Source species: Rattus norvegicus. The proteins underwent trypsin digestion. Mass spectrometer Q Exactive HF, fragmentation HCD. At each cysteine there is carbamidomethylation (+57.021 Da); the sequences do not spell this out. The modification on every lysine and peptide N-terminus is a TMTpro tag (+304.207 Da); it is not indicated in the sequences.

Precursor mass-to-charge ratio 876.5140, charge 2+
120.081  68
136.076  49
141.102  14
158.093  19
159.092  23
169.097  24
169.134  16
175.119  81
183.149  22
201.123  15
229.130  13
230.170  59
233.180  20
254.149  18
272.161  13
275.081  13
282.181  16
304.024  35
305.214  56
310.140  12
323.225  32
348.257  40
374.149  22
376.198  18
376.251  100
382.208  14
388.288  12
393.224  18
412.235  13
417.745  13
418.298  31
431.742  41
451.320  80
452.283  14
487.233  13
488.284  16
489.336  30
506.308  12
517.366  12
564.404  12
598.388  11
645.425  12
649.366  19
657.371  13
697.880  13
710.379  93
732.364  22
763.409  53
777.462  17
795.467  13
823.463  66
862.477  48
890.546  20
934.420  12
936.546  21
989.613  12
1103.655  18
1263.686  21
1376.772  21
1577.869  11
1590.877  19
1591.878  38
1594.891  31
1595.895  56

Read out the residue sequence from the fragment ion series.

A neutral mass of 1751.013 Da follows from the precursor at m/z 876.5140 with charge 2+.

For the y series, read from the C-terminus and start from water plus a proton (19.018):
y1 175.119: +156.101 = R
y3 393.224: +218.105 = a gap that fits A + F (order open)
y4 506.308: +113.084 = L/I
y? 777.462: +271.154 = an unread stretch
y? 890.546: +113.084 = L/I
y? 989.613: +99.067 = V
y? 1103.655: +114.042 = N
y? 1263.686: +160.031 = C(+57.02)
y? 1376.772: +113.086 = L/I
Whole peptide (MH+) minus the last y ion: 375.25 = A with the terminal +304.21

In the b series, reading runs from the N-terminus and begins at a proton (1.007):
b1 376.251: +375.244 = A with the terminal +304.21
b2 489.336: +113.085 = L/I
b3 649.366: +160.030 = C(+57.02)
b4 763.409: +114.043 = N
b5 862.477: +99.068 = V

Together the steps give ALCNVL<gap 271.154>L<gap 218.105>R, with each open stretch written as its mass. Mass does not tell L from I, so L stands for either.

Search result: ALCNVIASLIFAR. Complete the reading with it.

ASL accounts for the 271.154 gap (calc. 271.153).
FA accounts for the 218.105 gap (calc. 218.106).
The whole peptide comes to 1751.009 Da, against 1751.013 measured.

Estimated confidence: 0.99
What each peak is: 120.08 imm. F; 158.09 y1-NH3; 175.12 y1; 229.13 y2-NH3; 254.15 int(IAS-H2O); 272.16 int(IAS); 305.21 cleaved tag; 348.26 a1; 374.15 int(CNV); 376.20 y3-NH3; 376.25 b1; 393.22 y3; 487.23 int(LCNV); 489.34 b2; 506.31 y4; 649.37 b3; 763.41 b4; 777.46 y7; 862.48 b5; 890.55 y8; 989.61 y9; 1103.66 y10; 1263.69 y11; 1376.77 y12